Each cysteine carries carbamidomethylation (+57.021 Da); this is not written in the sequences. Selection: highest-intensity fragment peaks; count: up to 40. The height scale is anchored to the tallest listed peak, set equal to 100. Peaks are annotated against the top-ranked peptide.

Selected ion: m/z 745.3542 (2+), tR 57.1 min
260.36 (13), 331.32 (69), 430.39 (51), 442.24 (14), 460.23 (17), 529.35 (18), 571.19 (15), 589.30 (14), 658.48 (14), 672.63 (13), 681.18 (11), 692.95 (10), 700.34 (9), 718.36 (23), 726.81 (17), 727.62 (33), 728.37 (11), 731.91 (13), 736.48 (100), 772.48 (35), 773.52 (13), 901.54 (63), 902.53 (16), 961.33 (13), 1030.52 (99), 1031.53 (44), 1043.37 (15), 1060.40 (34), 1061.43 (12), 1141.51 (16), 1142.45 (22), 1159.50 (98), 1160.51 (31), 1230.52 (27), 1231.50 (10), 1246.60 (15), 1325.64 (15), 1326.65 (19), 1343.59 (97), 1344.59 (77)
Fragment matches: y2 +IK = 260.36, y3 +A = 331.32, y4 +V = 430.39, y5 +V = 529.35, y6 +E = 658.48, y7 +N = 772.48, y8 +Q(+0.98) = 901.54, y9 +E = 1030.52, y11 +SE = 1246.60, b5 = 460.23, b6 +E = 589.30, b7 +Q(+0.98) = 718.36, b9 +NE = 961.33, b10 +V = 1060.40, b12 +VA = 1230.52, b13 +I = 1343.59, b6-H2O = 571.19, b7-H2O = 700.34, b10-NH3 = 1043.37, b11-H2O = 1141.51, b11-NH3 = 1142.45, b13-H2O = 1325.64, b13-NH3 = 1326.65, b5-H2O or y8-H2O++ = 442.24, b11 or y10 = 1159.50, parent-H2O++ = 736.48, y7 isotope = 773.52, y8 isotope = 902.53, y9 isotope = 1031.53, b10 isotope = 1061.43, b12 isotope = 1231.50, b13 isotope = 1344.59
Match: GADSEEQ(+0.98)NEVVAIK
Match probability: 90%
Other possibilities: GADSEEQN(+0.98)EVVAIK 10%
The site of the modification is ambiguous.
Modified residues: deamidation on Q7; Intensity explained: 89%; Neutral mass: 1488.694 Da

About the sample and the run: The sample material stems from Magallana gigas. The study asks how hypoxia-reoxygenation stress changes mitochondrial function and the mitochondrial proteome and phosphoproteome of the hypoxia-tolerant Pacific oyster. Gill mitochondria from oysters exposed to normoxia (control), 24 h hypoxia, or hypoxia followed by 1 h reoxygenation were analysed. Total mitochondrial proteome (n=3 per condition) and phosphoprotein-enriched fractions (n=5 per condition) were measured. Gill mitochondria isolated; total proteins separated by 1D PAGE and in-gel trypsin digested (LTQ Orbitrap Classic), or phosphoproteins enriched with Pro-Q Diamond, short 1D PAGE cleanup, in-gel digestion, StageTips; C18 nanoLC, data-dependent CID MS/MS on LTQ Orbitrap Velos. Sample details: material: gill mitochondria; extract: phosphoprotein-enriched mitochondrial proteins. Proteins were proteolysed with trypsin. Precursor fragmentation: CID. Fragment m/z values are accurate only to about 0.5.